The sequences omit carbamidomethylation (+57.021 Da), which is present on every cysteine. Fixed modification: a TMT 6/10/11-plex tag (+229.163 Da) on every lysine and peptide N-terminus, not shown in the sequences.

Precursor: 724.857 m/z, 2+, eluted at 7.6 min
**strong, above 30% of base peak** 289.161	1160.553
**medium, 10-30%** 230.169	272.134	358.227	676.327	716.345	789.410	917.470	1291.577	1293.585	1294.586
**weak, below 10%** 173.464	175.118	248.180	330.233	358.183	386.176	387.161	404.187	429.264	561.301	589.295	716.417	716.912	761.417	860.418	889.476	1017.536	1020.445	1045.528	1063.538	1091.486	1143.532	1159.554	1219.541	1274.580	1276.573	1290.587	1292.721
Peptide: QACSIQQN[Deamidated]NR
Confidence: very high, 99%
Not ruled out: none in contention
PTMs: deamidation on N8
Formula: C54[13C]4H98N19[15N]O21S
Cleavages seen: 9 of 9
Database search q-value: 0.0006
Protein's organism: Chaetomium thermophilum
Residues whose order the peaks leave open: none
Labelled peaks: {"y1": 175.118, "y2": 289.161, "y3": 404.187, "y7": 860.418, "y8": 1020.445, "y9": 1091.486, "b1": 358.227, "b2": 429.264, "b3": 589.295, "b4": 676.327, "b5": 789.410, "b6": 917.470, "b7": 1045.528, "b8": 1160.553, "y2-17": 272.134, "y3-18": 386.176, "y3-17": 387.161, "b8-17": 1143.532, "a1": 330.233, "a3": 561.301, "a5": 761.417, "a6": 889.476, "a7": 1017.536, "prec-17(2+)": 716.345, "cleaved tag": 230.169}

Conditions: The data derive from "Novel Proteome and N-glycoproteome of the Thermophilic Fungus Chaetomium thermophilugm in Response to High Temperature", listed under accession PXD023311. The sample was sourced from Thermochaetoides thermophila. The peptides result from digestion with trypsin. Instrument: Q Exactive Plus (fragmentation by HCD).